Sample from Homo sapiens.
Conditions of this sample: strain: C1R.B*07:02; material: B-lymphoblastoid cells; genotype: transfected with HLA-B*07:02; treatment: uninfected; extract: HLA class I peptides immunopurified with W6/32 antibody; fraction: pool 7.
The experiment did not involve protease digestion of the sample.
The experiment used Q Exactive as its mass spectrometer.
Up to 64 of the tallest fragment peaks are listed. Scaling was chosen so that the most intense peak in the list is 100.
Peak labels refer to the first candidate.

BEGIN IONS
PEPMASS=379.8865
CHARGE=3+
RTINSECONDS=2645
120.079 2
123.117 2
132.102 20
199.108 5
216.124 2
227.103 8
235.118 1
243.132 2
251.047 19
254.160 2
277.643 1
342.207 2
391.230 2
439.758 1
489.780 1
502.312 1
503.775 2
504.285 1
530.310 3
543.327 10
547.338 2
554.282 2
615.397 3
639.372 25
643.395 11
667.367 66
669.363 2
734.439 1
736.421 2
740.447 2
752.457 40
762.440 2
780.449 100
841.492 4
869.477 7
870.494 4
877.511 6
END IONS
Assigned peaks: 132.10 y1 +L, 235.12 b2 +HP, 554.28 b4 +RY, 277.64 b4²⁺, 667.37 b5 +L, 780.45 b6 +I, 877.51 b7 +P, 503.78 b8²⁺ +E, 243.13 y2-H2O, 762.44 b6-H2O, 639.37 a5, 752.46 a6, 199.11 int. PE-CO, 227.10 int. PE, 254.16 int. PR, 530.31 int. PRYL, 643.40 int. PRYLI, 740.45 int. PRYLIP
Best match: HPRYLIPEL
Chance of being right: 0.99
Modifications: none | Molecular formula: C54H84N14O13 | Precursor mass error: +3.0 ppm | Intensity explained: 81% | Bonds covered: 6 of 8 | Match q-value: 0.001 | Protein match: Methylthioribulose-1-phosphate dehydratase (APIP, Q96GX9) | Precursor neutral mass: 1136.638 Da | Order not shown by the fragments: H1-P2, R3-Y4